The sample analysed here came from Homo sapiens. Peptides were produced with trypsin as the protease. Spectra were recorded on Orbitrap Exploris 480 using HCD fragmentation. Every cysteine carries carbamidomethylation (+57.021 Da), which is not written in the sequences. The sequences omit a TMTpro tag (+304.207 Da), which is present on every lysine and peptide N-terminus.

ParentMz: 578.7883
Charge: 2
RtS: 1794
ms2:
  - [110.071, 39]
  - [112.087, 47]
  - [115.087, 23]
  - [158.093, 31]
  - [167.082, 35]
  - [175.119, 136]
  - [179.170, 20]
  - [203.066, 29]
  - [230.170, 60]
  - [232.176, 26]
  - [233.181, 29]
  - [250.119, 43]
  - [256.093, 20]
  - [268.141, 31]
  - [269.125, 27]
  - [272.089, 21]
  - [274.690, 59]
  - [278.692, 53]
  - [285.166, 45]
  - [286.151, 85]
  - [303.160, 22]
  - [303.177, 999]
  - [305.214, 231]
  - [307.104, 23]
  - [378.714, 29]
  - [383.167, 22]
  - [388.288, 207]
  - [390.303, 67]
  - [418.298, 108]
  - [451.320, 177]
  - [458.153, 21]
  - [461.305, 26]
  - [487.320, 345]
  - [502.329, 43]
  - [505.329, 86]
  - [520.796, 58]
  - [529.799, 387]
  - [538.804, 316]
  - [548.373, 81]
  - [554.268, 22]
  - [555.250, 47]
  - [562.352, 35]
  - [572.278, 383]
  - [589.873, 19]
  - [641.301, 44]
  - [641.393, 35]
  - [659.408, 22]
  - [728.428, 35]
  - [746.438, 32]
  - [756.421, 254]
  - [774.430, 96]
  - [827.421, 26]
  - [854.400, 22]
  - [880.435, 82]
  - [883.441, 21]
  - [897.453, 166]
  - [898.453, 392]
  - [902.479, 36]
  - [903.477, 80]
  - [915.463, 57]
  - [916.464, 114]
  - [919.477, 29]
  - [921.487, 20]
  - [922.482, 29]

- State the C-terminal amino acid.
  R, that is, arginine.

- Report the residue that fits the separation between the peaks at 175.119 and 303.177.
  Gap: 128.058 | Match: glutamine (Q) | Residue mass: 128.059

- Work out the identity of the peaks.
  imm R-NH3 = 112.087, y_1-NH3 = 158.093, y_1 = 175.119, y_2-H2O = 285.166, y_2-NH3 = 286.151, y_2 = 303.177, intact tag = 305.214, a_1 = 390.303, b_1 = 418.298, b_2-H3PO4 = 487.320, precursor-H3PO4 2+ = 529.799, y_5-H2O = 554.268, y_5-NH3 = 555.250, y_5 = 572.278, y_6-H3PO4 = 641.301, b_4-H3PO4 = 641.393, b_5-H3PO4 = 756.421, b_5 = 854.400

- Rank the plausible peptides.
  IS[Phospho]PGDQR (0.99)

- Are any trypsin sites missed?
  No missed sites.